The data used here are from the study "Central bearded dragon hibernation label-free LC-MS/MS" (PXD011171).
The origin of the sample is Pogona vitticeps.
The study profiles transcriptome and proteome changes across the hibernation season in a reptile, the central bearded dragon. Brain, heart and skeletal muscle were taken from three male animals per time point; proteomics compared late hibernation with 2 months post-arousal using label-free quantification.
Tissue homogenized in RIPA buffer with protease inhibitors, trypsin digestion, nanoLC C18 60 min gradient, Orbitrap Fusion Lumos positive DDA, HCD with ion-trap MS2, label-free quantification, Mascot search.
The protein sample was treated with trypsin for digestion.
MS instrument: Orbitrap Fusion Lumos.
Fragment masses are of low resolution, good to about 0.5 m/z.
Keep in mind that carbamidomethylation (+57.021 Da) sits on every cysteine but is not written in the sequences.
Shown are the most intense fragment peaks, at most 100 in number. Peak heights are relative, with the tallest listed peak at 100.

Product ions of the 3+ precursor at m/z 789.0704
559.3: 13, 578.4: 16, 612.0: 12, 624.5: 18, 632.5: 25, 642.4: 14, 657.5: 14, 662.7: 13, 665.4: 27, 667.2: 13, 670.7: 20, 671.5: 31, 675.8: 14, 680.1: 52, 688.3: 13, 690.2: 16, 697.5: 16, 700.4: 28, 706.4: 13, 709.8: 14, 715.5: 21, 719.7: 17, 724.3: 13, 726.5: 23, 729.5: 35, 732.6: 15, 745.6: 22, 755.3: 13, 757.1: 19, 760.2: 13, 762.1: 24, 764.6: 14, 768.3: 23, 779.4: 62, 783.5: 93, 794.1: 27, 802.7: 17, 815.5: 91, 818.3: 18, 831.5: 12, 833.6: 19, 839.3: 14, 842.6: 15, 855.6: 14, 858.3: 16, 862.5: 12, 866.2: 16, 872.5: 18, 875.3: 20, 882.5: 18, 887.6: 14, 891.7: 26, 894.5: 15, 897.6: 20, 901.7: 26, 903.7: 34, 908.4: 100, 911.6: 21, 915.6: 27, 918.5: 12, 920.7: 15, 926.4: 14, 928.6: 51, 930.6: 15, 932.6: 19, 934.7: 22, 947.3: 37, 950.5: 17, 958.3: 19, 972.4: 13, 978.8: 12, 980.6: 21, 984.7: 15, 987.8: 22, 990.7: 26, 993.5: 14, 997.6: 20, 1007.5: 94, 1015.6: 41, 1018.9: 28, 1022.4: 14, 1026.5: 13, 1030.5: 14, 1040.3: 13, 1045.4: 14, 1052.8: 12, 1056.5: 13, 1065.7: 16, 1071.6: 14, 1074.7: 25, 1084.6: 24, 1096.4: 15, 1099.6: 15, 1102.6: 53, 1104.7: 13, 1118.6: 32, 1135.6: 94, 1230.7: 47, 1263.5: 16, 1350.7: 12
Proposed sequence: RTEISIDISSKQVENSTSGASR (99%)
Modified residues: none | Precursor mass error: +0.5 ppm | Source protein: Septin-9 isoform X1 (SEPTIN9, A0A6J0T3T9) | Protein's organism: Pogona vitticeps
Ions assigned:
- y6, 578.4
- y12^2+, 632.5
- y7, 665.4
- y13^2+, 675.8
- b12^2+, 680.1
- b6, 700.4
- b13^2+, 729.5
- y8, 779.4
- parent-H2O^3+, 783.5
- b14^2+, 794.1
- b7, 815.5
- y16^2+, 833.6
- b16^2+, 894.5
- y9, 908.4
- b8-NH3, 911.6
- b8, 928.6
- b9-H2O, 997.6
- y10, 1007.5
- b9, 1015.6
- b20^2+, 1052.8
- b10-H2O, 1084.6
- b10, 1102.6
- y11, 1135.6
- b11, 1230.7
- y13, 1350.7